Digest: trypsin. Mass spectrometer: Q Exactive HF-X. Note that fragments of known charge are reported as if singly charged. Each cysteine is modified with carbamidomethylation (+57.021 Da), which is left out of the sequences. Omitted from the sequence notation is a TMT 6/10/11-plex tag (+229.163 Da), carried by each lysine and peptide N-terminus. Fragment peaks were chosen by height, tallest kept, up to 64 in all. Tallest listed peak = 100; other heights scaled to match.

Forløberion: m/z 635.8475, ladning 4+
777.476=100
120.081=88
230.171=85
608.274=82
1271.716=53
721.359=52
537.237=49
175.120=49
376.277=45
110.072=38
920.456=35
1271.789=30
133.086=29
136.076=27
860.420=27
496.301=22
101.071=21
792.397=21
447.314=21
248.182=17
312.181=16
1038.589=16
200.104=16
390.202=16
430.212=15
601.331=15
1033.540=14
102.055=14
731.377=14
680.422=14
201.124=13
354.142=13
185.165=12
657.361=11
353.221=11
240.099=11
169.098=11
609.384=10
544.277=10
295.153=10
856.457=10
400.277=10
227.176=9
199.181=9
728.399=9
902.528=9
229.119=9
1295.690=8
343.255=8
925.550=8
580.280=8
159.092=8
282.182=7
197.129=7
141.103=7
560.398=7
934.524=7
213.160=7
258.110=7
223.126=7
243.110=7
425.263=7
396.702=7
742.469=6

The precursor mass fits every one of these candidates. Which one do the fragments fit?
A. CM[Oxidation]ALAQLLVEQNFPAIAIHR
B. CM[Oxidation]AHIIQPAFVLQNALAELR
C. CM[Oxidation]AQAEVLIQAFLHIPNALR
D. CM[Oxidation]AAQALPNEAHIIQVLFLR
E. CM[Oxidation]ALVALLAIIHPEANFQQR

A; CM[Oxidation]ALAQLLVEQNFPAIAIHR. A count of matched b and y ions gives 16 for A, 4 for B, 4 for C, 4 for D and 5 for E.

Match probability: 99%
Identified fragments: 101.071 Imm-Q; 102.055 Imm-E; 110.072 Imm-H; 120.081 Imm-F; 141.103 PA-CO internal; 169.098 PA internal; 175.120 y1; 185.165 LV-CO internal; 199.181 LL-CO internal; 200.104 AQ internal; 201.124 VE-CO internal; 213.160 LV internal; 227.176 LL internal; 229.119 VE internal; 230.171 tag ion; 240.099 EQ-H2O internal; 243.110 QN internal; 258.110 EQ internal; 282.182 PAI internal; 295.153 y2-NH3; 312.181 y2; 353.221 PAIA internal; 390.202 b1; 425.263 y3; 430.212 NFPA internal; 496.301 y4; 537.237 b2; 544.277 b3-CH4SO; 580.280 a3; 608.274 b3; 609.384 y5; 657.361 b4-CH4SO; 680.422 y6; 721.359 b4; 728.399 b5-CH4SO; 777.476 y7; 792.397 b5; 856.457 b6-CH4SO; 920.456 b6; 1033.540 b7; 1038.589 y9; 1295.690 y11